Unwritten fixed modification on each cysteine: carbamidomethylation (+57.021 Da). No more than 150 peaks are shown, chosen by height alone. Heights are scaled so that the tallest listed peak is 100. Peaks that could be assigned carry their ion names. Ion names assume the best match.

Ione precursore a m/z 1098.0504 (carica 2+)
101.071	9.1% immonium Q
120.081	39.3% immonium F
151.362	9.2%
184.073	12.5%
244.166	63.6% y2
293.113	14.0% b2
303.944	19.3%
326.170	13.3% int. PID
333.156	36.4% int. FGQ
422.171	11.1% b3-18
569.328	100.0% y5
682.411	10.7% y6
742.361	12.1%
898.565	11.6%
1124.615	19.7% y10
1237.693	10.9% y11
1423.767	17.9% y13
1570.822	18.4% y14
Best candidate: EYFGQFGEIEAIELPIDPK 90%
Mods: none | Chemical formula: C103H151N21O32 | Monoisotopic mass: 2194.0834 Da | Backbone bonds with an ion: 8 of 18 | Source protein: Heterogeneous nuclear ribonucleoprotein A/B (Hnrnpab, Q99020) | Precursor neutral mass: 2194.086 Da

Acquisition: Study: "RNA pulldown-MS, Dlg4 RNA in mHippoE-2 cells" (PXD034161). The sample under study is from Mus musculus. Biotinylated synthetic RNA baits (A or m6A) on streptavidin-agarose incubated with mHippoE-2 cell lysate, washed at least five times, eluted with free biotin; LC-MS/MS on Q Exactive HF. Sample conditions: strain: mHippoE-2; material: hippocampal cell line lysate; extract: RNA pulldown, streptavidin-agarose, biotin elution. Proteolytic enzyme: trypsin. Instrument for these spectra: Q Exactive HF.